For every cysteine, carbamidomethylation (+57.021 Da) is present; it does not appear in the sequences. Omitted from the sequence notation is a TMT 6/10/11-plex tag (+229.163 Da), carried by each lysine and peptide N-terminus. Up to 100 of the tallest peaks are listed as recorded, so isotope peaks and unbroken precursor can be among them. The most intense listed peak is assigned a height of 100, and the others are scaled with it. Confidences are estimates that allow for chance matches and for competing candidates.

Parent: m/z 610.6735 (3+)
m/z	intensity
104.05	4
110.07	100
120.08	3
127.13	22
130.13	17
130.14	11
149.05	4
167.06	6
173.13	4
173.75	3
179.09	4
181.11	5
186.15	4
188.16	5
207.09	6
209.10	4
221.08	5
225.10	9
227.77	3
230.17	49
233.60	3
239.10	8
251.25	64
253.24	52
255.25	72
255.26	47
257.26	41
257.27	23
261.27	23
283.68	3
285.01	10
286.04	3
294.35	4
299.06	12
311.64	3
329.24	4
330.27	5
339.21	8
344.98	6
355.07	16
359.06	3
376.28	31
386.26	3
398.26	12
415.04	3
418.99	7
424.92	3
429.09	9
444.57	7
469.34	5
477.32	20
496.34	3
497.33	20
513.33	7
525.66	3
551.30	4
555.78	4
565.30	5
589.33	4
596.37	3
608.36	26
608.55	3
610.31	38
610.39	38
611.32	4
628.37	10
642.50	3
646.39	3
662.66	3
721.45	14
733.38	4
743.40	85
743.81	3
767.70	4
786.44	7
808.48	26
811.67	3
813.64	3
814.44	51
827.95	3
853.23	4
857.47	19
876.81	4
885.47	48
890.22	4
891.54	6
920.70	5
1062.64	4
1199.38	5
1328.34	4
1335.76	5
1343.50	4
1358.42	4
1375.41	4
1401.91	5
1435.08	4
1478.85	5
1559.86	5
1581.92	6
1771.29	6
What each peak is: y1+ +K 376.28, y2+ +T 477.32, y3+ +M 608.36, y4+ +L 721.45, y5+ +S 808.48, b2+ +PA 398.26, b3+ +V 497.33, b4+ +M 628.37, b5+ +D 743.40, b6+ +A 814.44, b7+ +A 885.47, a3+ 469.34, a6+ 786.44, a7+ 857.47, M immonium 104.05, H immonium 110.07, intact tag 230.17, tag reporter 127.13, tag reporter 130.13, tag reporter 130.14
Likeliest peptide: PAVMDAAHSLMTK (prob. 0.99)
Calculated mass: 1828.9945 Da
Precursor error: +2.3 ppm
Explained intensity: 44%
Cleavages seen: 11 of 12
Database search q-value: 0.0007
Source protein: Crystallin, lambda 1 (A0A3Q2D7C1)
Position in protein: 141-153
Protein's organism: Cyprinodon variegatus
Order not fixed by the main ion series: P1-A2

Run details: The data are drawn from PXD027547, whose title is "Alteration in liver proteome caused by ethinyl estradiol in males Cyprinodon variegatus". The analysed material came from Cyprinodon variegatus. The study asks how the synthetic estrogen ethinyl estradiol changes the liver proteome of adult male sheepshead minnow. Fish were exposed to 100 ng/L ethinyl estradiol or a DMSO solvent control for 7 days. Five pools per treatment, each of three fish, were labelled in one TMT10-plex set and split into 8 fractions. Conditions of this sample: run type: fraction series; material: liver; sex: male; TMT mix: 5 ethinyl estradiol 100 ng/L pools and 5 solvent control (DMSO) pools; time: 7 days exposure. Digestion of the proteins employed trypsin. The mass spectrometer was LTQ Orbitrap Elite.